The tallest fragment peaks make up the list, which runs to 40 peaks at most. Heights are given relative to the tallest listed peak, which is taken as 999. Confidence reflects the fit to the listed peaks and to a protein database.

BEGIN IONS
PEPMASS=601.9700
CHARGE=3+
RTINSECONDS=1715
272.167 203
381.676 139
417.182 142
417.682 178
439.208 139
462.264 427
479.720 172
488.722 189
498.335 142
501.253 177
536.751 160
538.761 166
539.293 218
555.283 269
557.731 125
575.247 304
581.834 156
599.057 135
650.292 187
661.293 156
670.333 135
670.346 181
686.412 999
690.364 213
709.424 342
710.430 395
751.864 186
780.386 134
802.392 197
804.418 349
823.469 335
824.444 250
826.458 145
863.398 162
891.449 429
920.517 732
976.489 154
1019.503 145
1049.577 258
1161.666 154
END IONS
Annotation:
| m/z | ion |
|---|---|
| 272.167 | y2 |
| 709.424 | y6 |
| 824.444 | y7 |
| 670.346 | y11^2 |
| 751.864 | y12^2 |
| 802.392 | y13^2 |
Suggested sequence: SITYKEEEDLT[-18.0106]LQPR [very weak]
Observed mass: 1802.888 Da

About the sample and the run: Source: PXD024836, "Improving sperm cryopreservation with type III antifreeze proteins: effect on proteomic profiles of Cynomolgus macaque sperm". The study asks how antifreeze protein III (AFP III) protects cynomolgus macaque sperm during cryopreservation. Sperm proteomes of three groups were compared: fresh sperm, sperm frozen-thawed without AFP III, and sperm frozen-thawed with 0.1 µg/ml AFP III. Sample conditions: organism: Macaca fascicularis; material: sperm. Enzyme used for proteolysis: trypsin. Instrument used: timsTOF Pro.